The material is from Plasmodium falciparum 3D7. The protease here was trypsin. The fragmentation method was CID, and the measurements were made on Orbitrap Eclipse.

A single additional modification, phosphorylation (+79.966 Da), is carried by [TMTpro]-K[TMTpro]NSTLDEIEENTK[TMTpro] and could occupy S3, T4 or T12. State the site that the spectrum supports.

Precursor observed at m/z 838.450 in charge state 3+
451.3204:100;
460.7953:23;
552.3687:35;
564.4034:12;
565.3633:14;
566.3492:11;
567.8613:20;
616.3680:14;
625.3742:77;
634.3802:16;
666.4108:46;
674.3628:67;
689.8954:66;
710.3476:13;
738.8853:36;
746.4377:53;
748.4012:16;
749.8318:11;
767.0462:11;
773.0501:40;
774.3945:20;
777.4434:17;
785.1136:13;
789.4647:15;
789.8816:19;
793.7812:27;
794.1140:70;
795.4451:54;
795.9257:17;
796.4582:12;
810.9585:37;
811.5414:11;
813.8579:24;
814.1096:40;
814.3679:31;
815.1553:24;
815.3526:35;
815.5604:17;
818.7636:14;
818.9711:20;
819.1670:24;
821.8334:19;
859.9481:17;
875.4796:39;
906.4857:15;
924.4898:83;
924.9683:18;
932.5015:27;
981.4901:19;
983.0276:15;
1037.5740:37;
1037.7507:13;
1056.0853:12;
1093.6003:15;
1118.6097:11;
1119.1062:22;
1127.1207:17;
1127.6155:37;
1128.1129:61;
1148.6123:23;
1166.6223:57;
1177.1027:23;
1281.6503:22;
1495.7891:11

It is on S3, making the peptide [TMTpro]-K[TMTpro]NS[Phospho]TLDEIEENTK[TMTpro]. y10++ at 748.4012 and y10 at 1495.7891 can be matched with the modification on S3, but not with it on T4. It is S3, and not T12, that fits b6++ at 674.3628, y5 at 924.4898 and y7 at 1166.6223.

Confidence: 0.98
Assigned peaks:
- y1, 451.32
- b3-H3PO4++, 460.80
- y2, 552.37
- b5-H3PO4++, 567.86
- b6-H3PO4++, 625.37
- y3, 666.41
- b6++, 674.36
- b7-H3PO4++, 689.90
- b7++, 738.89
- b8-H3PO4++, 746.44
- y10++, 748.40
- y4-H2O, 777.44
- b9-H3PO4++, 810.96
- b9++, 859.95
- b10-H3PO4++, 875.48
- y5-H2O, 906.49
- y5, 924.49
- b11-H3PO4++, 932.50
- b11++, 981.49
- b12-H3PO4++, 983.03
- y6, 1037.57
- y7-H2O, 1148.61
- y7, 1166.62
- y8, 1281.65
- y10, 1495.79